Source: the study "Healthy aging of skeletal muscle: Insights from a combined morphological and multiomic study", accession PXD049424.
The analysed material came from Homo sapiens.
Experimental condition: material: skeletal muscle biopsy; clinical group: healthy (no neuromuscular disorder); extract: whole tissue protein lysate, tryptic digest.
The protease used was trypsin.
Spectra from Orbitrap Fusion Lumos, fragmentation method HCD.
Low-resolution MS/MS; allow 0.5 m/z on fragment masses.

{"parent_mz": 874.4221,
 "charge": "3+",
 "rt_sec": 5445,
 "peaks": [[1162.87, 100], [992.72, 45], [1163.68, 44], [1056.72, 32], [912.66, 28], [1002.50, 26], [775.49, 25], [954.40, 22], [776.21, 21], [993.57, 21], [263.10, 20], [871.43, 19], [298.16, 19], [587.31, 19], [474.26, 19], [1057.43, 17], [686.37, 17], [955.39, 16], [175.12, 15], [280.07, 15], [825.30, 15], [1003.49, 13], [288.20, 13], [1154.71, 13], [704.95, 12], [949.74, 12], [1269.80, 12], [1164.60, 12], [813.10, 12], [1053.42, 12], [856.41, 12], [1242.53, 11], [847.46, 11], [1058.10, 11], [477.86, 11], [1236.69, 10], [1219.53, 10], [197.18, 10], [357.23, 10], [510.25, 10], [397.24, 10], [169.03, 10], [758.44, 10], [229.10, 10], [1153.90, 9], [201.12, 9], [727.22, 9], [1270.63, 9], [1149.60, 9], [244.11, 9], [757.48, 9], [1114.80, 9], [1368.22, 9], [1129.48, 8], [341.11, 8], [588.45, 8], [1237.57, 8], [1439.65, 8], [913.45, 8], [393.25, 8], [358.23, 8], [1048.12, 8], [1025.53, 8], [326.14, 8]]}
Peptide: no confident match